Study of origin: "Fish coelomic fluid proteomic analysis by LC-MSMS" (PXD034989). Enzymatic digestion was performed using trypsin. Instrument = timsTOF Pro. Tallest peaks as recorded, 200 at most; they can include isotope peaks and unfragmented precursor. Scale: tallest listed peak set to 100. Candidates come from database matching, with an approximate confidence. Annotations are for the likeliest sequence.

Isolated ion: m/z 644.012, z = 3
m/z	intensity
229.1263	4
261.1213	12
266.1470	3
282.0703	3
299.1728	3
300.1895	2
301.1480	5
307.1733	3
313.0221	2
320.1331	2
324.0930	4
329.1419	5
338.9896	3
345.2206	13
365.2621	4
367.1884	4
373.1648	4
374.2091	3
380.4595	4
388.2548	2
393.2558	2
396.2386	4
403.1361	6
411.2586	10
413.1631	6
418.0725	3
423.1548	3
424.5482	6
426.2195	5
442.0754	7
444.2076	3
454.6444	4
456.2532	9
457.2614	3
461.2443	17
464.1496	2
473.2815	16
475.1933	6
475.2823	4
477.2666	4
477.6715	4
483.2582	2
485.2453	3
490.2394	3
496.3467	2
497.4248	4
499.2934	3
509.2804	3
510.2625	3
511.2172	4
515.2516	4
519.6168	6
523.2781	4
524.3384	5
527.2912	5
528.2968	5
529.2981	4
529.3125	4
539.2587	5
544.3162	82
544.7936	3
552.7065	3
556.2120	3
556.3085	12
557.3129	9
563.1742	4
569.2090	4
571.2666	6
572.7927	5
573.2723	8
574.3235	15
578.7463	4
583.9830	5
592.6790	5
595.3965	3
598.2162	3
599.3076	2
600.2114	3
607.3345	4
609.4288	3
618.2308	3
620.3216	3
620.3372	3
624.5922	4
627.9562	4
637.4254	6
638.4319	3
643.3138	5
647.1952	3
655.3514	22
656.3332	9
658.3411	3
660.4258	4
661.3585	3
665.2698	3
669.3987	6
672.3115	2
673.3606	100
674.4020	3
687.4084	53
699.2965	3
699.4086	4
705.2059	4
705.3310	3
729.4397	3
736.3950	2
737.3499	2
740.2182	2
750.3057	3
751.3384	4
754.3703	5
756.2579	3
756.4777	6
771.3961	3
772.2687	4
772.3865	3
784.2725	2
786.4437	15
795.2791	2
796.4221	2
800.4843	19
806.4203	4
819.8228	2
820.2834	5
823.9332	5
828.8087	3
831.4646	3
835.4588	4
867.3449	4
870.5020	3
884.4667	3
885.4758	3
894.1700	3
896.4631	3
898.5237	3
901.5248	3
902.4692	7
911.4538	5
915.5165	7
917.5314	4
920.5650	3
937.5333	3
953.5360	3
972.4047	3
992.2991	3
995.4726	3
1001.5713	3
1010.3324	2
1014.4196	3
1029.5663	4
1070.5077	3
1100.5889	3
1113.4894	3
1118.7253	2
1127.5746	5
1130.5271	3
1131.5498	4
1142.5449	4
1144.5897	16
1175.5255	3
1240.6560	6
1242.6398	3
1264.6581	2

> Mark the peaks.
345.2206 y3+ +VAR, 473.2815 y4+ +Q, 544.3162 y5+ +A, 673.3606 y6+ +E, 786.4437 y7+ +L, 1130.5271 y10+ +DND, 519.6168 y14+++, 835.4588 y15++ +L, 261.1213 b2+ +YP, 374.2091 b3+ +L, 461.2443 b4+ +S, 574.3235 b5+ +L, 687.4084 b6+ +L, 800.4843 b7+ +I, 915.5165 b8+ +D, 1029.5663 b9+ +N, 1144.5897 b10+ +D, 229.1263 y2-NH3+, 456.2532 y4-NH3+, 527.2912 y5-NH3+, 655.3514 y6-H2O+, 656.3332 y6-NH3+, 556.3085 b5-H2O+, 669.3987 b6-H2O+, 1127.5746 b10-NH3+, 1240.6560 b11-NH3+, 1001.5713 a9+, 299.1728 internal AQV, 329.1419 internal EAQ, 411.2586 internal PLSL, 637.4254 internal PLSLLI, 557.3129 b5-H2O+ M+1, 638.4319 internal PLSLLI M+1

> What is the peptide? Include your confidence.
YPLSLLIDNDLEAQVAR
Probability correct: 0.98
Next best: none in contention